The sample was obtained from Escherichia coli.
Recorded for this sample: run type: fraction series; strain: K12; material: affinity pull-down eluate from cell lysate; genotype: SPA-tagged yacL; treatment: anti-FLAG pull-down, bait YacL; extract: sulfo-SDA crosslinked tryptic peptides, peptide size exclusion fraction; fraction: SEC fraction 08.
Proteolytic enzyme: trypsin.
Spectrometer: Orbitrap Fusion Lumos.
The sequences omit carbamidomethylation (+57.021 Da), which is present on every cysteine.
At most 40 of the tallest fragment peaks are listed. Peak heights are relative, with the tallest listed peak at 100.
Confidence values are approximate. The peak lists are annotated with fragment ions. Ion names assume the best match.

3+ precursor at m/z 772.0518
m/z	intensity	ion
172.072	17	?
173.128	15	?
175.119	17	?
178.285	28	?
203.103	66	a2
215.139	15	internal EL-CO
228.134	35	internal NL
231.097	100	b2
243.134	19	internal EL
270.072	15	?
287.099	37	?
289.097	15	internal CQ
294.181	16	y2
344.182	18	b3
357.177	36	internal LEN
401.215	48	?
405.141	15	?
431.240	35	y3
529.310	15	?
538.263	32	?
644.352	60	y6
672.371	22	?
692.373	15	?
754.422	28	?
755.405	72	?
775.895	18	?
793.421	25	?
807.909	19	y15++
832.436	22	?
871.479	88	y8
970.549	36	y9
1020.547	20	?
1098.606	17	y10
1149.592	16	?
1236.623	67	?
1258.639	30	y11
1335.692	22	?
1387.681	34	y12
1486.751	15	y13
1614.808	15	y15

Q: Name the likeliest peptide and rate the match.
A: TELENLGAVECQVVQGGVHFK
Assignment confidence: 99%
Alternatives: none in contention
Looks chimeric with: GNDYSILNTVSENLTYKPER, 3+, precursor 771.72. Ions: b2 172.072, y1 175.119, b3 287.099, y3 401.215, y4 529.310, y5 692.373, y6 793.421, y8 1020.547, y9 1149.592, y10 1236.623, y11 1335.692